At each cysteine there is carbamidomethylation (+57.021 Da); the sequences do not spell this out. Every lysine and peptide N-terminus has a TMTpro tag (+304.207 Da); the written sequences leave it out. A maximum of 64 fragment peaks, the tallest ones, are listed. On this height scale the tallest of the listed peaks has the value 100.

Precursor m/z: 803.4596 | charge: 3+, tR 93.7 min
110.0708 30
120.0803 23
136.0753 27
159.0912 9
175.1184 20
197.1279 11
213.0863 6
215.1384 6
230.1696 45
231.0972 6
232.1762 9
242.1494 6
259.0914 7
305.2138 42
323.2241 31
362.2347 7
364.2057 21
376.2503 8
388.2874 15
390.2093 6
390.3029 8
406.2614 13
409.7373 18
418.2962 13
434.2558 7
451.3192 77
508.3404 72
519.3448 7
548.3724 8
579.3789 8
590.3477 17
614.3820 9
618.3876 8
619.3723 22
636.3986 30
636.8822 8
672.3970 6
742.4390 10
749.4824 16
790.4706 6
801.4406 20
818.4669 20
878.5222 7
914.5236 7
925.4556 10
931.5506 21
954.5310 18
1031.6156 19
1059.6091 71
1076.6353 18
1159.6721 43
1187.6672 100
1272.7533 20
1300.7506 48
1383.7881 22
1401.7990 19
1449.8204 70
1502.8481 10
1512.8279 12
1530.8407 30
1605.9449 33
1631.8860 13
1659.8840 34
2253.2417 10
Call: REVEIQQLTEELQGK
Conf.: 99%
PTMs: only the fixed ones
Elemental formula: C92[13C]14H180N24[15N]4O34
Precursor mass error: +0.1 ppm
Matched intensity: 62%
Bonds covered: 11 of 14
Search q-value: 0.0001
Measured neutral mass: 2407.357 Da
Annotation: 451.3192 = y1 | 508.3404 = y2 | 636.3986 = y3 | 749.4824 = y4 | 878.5222 = y5 | 818.4669 = b4 | 409.7373 = b4++ | 931.5506 = b5 | 1059.6091 = b6 | 1187.6672 = b7 | 1300.7506 = b8 | 1401.7990 = b9 | 1530.8407 = b10 | 1659.8840 = b11 | 618.3876 = y3-H2O | 619.3723 = y3-NH3 | 672.3970 = b3-NH3 | 801.4406 = b4-NH3 | 914.5236 = b5-NH3 | 1383.7881 = b9-H2O | 1512.8279 = b10-H2O | 790.4706 = a4 | 1031.6156 = a6 | 1159.6721 = a7 | 1272.7533 = a8 | 1502.8481 = a10 | 1631.8860 = a11 | 197.1279 = int. LT-H2O | 213.0863 = int. TE-H2O | 215.1384 = int. LT | 231.0972 = int. TE | 242.1494 = int. IQ | 259.0914 = int. EE | 305.2138 = intact tag

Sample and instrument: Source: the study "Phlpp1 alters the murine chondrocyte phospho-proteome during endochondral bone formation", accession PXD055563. The sample was taken from Mus musculus. The sample: material: chondrocytes; extract: total protein (unenriched); fraction: 10. Digestion enzyme: trypsin. Note that the instrument was Orbitrap Fusion Lumos.